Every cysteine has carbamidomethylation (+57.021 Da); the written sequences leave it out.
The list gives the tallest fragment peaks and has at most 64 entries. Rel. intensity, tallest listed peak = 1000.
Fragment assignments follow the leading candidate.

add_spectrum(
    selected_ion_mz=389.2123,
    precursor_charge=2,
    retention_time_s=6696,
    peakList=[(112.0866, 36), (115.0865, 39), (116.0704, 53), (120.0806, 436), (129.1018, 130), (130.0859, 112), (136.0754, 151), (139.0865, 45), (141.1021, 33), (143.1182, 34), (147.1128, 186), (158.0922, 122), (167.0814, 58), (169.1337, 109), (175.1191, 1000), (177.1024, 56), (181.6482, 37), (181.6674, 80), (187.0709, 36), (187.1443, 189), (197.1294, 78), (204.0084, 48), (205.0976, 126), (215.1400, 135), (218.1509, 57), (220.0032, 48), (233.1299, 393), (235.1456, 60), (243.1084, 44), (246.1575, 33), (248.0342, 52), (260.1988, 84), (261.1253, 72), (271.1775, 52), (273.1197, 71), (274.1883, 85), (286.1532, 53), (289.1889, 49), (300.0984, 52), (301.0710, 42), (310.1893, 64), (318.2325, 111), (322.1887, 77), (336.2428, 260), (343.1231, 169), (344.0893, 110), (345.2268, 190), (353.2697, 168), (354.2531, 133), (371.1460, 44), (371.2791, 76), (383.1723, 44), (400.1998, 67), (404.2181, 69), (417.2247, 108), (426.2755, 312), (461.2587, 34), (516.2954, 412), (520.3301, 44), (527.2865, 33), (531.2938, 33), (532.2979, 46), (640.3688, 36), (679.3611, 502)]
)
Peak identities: 129.1018 y1-H2O, 130.0859 y1-NH3, 147.1128 y1, 197.1294 b2-CH4SO, 218.1509 y2, 233.1299 a2, 261.1253 b2, 271.1775 y3-H2O, 289.1889 y3, 404.2181 y4
Best candidate: M(ox)LLDAAK
Confidence: 90%
PTMs: oxidation on M1
Elemental formula: C33H60N8O11S
Mass error: -0.2 ppm
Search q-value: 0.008
Protein's organism: Mycobacterium tuberculosis
Observed mass: 776.410 Da

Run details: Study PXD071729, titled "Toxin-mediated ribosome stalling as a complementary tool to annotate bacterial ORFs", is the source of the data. Taxon: Mycobacterium tuberculosis H37Rv. Peptides were generated by digestion with trypsin. The mass spectrometer was Orbitrap Eclipse.